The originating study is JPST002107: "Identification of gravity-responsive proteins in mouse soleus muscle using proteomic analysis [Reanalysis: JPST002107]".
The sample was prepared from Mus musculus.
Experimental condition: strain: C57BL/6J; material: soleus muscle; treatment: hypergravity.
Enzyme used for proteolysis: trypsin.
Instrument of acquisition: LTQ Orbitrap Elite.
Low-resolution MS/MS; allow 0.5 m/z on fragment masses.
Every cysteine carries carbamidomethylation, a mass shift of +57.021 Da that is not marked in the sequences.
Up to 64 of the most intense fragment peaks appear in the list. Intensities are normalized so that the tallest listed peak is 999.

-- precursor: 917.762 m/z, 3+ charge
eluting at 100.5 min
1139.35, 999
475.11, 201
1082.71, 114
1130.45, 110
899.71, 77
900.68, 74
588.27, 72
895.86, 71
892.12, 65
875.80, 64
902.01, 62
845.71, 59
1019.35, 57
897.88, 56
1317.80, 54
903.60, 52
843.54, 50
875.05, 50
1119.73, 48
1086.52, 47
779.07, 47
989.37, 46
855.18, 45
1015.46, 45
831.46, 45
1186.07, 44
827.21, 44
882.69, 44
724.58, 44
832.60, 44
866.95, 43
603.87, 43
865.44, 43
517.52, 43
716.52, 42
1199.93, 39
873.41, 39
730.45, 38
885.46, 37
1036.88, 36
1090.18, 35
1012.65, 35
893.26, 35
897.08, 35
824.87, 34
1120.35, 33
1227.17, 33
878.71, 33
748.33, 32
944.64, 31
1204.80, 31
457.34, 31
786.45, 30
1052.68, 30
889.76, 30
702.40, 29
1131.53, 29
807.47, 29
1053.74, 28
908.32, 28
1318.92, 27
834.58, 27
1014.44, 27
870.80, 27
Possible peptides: {"EVN[Deamidated]GLPIMESNYFDPSKIQLPEDD": "80%"}
Labelled peaks: 475.11 (y4), 588.27 (y5), 702.40 (y12(2+)), 1014.44 (y17(2+)), 1082.71 (b19(2+)), 1139.35 (b20(2+)), 1130.45 (b20-H2O(2+) or b20-NH3(2+))